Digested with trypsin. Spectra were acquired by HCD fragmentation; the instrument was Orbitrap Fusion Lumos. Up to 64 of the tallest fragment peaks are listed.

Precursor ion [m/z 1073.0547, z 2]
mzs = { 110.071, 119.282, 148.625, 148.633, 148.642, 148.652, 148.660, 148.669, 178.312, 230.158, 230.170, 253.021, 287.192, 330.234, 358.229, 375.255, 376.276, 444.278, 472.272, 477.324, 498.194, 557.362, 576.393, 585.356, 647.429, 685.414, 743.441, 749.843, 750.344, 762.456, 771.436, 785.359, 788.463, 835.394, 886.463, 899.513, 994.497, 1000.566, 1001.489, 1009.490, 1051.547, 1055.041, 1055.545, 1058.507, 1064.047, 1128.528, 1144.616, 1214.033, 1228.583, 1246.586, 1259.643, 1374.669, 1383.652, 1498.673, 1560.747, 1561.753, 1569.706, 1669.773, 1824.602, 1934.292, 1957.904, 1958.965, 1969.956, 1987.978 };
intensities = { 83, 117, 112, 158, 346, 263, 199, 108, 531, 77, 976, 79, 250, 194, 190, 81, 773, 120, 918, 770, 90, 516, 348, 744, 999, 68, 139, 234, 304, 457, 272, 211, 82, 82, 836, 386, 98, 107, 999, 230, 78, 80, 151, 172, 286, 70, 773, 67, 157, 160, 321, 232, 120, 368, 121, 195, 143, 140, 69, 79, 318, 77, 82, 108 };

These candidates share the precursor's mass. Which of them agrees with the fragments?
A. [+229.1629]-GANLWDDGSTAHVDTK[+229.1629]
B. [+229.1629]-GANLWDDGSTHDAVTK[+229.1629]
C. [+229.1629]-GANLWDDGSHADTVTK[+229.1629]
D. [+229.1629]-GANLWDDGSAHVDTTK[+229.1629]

Select B ([+229.1629]-GANLWDDGSTHDAVTK[+229.1629]).

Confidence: confident
Fragment ions: immonium H (110.071), intact tag (230.170), b1 (287.192), a2 (330.234), b2 (358.229), y1 (376.276), a3 (444.278), b3 (472.272), y2 (477.324), a4 (557.362), y3 (576.393), b4 (585.356), y4 (647.429), a5 (743.441), b12++ (749.843), b12++ 13C (750.344), y5 (762.456), b5 (771.436), b13++ (785.359), b6 (886.463), y6 (899.513), y7 (1000.566), b7 (1001.489), b8 (1058.507), p-H2O++ (1064.047), y9 (1144.616), b10-H2O (1228.583), b10 (1246.586), y10 (1259.643), y11 (1374.669), b11 (1383.652), b12 (1498.673), y12 (1560.747), y12 13C (1561.753), b13 (1569.706)